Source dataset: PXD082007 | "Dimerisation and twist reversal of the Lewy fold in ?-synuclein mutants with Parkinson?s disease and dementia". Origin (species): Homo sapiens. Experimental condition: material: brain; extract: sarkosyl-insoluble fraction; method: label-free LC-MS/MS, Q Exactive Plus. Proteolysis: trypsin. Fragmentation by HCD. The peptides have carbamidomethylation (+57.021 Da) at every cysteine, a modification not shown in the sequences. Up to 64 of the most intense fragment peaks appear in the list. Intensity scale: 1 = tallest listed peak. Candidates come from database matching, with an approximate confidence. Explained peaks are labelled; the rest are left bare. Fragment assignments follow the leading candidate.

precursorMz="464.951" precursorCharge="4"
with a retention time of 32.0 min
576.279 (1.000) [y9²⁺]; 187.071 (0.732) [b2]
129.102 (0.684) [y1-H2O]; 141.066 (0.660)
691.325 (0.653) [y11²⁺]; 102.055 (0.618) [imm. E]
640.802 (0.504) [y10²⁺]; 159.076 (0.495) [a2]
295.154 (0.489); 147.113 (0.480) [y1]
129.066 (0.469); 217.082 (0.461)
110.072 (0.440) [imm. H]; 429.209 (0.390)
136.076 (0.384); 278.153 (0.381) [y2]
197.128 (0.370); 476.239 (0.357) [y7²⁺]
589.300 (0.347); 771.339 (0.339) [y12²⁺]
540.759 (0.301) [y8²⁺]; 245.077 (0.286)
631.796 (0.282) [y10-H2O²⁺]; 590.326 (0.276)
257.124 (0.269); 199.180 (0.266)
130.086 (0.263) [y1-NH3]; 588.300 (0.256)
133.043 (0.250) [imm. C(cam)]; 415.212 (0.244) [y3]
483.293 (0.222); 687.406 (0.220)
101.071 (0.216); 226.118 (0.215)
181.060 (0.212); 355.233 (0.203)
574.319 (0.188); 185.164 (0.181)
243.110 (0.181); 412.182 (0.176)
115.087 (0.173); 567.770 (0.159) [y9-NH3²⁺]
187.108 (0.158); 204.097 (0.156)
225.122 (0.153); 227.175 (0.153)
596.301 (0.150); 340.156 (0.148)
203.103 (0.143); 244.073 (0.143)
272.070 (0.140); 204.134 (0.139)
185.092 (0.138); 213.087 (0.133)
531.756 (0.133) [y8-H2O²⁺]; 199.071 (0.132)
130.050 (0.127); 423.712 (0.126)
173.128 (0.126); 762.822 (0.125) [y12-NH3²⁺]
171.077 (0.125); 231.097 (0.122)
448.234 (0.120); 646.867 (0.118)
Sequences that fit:
1. ADECTEAEGRHWHMK [0.99]
PTMs: only the fixed ones
Molecular formula: C76H113N25O26S2
Explained intensity: 46%
Measured neutral mass: 1855.775 Da
Residues whose order the peaks leave open: A1-D2, G9-W12